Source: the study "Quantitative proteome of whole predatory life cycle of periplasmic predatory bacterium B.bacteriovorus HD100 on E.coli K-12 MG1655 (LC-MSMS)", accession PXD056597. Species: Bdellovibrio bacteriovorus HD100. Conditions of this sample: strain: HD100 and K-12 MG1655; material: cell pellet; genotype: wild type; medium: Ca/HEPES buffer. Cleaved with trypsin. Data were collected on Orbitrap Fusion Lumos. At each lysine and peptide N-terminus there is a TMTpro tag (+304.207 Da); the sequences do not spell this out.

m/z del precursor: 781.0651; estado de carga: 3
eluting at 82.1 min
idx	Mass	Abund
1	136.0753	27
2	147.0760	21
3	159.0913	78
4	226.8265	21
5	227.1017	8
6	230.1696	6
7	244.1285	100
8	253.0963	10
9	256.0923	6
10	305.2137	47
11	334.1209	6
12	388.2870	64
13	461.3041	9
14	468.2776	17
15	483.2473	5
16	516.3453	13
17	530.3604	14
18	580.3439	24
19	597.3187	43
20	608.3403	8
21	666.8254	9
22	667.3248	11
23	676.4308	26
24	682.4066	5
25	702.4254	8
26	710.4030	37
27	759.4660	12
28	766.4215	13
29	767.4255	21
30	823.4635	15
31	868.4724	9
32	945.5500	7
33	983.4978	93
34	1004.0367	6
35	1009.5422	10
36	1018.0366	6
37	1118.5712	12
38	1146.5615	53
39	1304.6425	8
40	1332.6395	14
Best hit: YEIGTDYWWM[+15.9949]KPQ, probability 0.99
Modified residues: oxidation on M10
Chemical formula: C98[13C]14H159N19[15N]4O29S
Theoretical neutral mass: 2340.1746 Da
Share of listed intensity explained: 80%
Cleavages seen: 12 of 12
From protein: ABC-type Dipeptide transport protein, periplasmic (dppA, Q6MQU9)
Residues: 528-540
Protein's organism: Bdellovibrio bacteriovorus
Precursor neutral mass: 2340.173 Da
Residues the ladder does not order: none
Assignments: 136.0753 [imm(Y)]; 147.0760 [y1]; 159.0913 [imm(W)]; 227.1017 [y2-NH3]; 244.1285 [y2]; 305.2137 [intact tag]; 334.1209 [internal WM[+15.9949]]; 468.2776 [b1]; 530.3604 [internal KP]; 580.3439 [internal M[+15.9949]K]; 597.3187 [b2]; 676.4308 [y3]; 682.4066 [a3]; 710.4030 [b3]; 759.4660 [y4-CH4SO]; 766.4215 [internal WM[+15.9949]K]; 767.4255 [b4]; 823.4635 [y4]; 868.4724 [b5]; 945.5500 [y5-CH4SO]; 983.4978 [b6]; 1009.5422 [y5]; 1118.5712 [a7]; 1146.5615 [b7]; 1304.6425 [a8]; 1332.6395 [b8]